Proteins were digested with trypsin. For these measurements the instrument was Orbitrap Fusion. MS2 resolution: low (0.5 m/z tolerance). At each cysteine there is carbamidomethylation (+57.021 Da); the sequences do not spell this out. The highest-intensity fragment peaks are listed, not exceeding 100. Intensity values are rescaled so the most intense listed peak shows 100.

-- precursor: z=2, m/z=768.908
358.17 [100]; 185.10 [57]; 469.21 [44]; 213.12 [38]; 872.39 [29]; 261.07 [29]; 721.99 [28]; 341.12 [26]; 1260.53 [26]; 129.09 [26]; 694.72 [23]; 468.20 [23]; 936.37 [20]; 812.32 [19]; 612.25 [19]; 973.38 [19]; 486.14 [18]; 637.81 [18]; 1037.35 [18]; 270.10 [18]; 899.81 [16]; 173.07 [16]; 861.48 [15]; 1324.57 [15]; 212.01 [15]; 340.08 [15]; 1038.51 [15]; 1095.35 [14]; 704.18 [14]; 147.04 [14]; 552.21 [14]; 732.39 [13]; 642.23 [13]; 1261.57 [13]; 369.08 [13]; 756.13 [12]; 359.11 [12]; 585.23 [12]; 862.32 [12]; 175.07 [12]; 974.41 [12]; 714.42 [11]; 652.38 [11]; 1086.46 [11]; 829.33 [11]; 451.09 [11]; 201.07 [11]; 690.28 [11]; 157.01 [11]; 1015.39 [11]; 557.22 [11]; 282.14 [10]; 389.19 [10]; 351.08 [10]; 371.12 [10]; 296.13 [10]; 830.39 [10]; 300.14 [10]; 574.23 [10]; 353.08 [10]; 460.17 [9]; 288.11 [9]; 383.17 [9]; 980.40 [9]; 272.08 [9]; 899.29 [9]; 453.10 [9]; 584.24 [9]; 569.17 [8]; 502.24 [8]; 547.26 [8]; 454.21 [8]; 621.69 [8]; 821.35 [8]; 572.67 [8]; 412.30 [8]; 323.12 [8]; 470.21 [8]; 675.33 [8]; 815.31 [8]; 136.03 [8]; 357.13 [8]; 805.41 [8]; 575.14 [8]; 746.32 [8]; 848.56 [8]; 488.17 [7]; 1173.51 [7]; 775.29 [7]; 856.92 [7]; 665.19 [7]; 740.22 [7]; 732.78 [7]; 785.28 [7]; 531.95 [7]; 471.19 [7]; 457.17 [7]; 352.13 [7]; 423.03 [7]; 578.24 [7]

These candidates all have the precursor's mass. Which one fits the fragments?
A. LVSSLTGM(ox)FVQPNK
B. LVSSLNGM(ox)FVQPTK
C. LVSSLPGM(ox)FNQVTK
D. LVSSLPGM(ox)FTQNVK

LVSSLTGM(ox)FVQPNK, candidate A. b and y ions with a match: 13 for A, 6 for B, 6 for C and 7 for D.

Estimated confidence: high
Peaks accounted for:
358.17  y3
185.10  a2
469.21  y4-NH3 or y8^2
213.12  b2
261.07  y2
341.12  y3-NH3
129.09  y1-H2O
468.20  y4-H2O
936.37  y8
486.14  y4
1037.35  y9
1324.57  y12
340.08  y3-H2O
1038.51  y9 M+1
147.04  y1
732.39  y6
369.08  b4-H2O
585.23  y5
282.14  b3-H2O
300.14  b3
272.08  a3
805.41  b8